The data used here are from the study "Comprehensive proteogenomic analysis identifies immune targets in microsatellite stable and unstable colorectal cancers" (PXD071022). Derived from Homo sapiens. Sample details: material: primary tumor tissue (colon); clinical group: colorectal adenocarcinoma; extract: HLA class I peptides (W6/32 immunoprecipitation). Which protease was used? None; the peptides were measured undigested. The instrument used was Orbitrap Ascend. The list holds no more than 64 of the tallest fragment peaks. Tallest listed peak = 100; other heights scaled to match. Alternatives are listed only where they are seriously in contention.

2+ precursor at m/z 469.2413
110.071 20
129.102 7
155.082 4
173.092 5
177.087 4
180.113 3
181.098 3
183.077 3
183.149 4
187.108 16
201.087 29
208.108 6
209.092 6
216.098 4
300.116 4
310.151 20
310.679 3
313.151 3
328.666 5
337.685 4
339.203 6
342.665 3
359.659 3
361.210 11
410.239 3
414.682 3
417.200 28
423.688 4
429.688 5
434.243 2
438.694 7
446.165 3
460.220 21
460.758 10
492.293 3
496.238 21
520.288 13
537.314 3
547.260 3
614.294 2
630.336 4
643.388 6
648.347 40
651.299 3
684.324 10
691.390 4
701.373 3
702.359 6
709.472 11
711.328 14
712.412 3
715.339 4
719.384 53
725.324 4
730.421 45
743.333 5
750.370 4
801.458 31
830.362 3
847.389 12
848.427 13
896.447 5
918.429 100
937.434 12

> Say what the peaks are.
173.092 -> b_2; 310.151 -> b_3; 520.288 -> b_5; 648.347 -> b_6; 719.384 -> b_7; 848.427 -> b_8; 201.087 -> y_2-H2O; 155.082 -> b_2-H2O; 630.336 -> b_6-H2O; 701.373 -> b_7-H2O; 702.359 -> b_7-NH3; 492.293 -> a_5; 691.390 -> a_7; 339.203 -> PIQ internal; 410.239 -> PIQA internal; 110.071 -> H immonium

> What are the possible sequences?
* TAHPIQAEA | 99%

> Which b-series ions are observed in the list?
b2, b3, b5, b6, b7 and b8.